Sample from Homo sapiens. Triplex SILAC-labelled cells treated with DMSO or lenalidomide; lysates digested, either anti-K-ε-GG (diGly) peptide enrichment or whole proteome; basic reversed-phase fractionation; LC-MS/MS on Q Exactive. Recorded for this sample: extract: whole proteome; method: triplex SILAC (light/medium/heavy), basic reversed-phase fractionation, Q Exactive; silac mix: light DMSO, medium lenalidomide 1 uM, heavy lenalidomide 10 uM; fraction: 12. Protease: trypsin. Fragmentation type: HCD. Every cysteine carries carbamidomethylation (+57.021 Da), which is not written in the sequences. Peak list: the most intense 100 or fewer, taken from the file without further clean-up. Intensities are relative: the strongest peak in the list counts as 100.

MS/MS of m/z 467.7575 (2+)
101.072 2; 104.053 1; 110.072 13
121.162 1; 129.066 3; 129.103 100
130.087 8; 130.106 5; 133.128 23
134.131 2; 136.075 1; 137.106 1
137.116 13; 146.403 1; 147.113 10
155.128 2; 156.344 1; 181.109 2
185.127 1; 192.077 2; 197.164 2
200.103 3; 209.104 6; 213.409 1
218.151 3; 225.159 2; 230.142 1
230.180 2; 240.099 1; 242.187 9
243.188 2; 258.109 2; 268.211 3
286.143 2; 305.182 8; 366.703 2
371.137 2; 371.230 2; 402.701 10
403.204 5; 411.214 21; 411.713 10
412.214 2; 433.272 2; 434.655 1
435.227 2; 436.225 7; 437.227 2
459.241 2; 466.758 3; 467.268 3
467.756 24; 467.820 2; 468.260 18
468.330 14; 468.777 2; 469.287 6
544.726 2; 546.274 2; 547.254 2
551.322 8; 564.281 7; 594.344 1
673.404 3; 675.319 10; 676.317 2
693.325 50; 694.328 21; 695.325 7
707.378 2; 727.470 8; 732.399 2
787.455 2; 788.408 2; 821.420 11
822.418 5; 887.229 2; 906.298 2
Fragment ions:
y1+	147.113
y2+	218.151
y3+	305.182
y4+	436.225
y5+	564.281
y6+	693.325
y7+	821.420
y7++	411.214
b2+	242.187
b3+	371.230
y1-H2O+	129.103
y1-NH3+	130.087
y5-H2O+	546.274
y5-NH3+	547.254
y6-H2O+	675.319
y7-NH3++	402.701
b2-NH3+	225.159
precursor-NH3++	459.241
precursor++	467.756
EQ-H2O internal	240.099
EQ internal	258.109
Imm-Q	101.072
Imm-M	104.053
y1-H2O+ iso1	130.106
b2+ iso1	243.188
y7-NH3++ iso1	403.204
y7++ iso1	411.713
y7++ iso2	412.214
y4+ iso1	437.227
precursor++ iso1	468.260
y6-H2O+ iso1	676.317
y6+ iso1	694.328
y6+ iso2	695.325
y7+ iso1	822.418
Interpretation: LKEQMSAK (prob. 99%)
Bonds covered: 7 of 7
Protein match: Exocyst complex component 6 (EXOC6, Q8TAG9)
Protein positions: 145-152
Taxon: Homo sapiens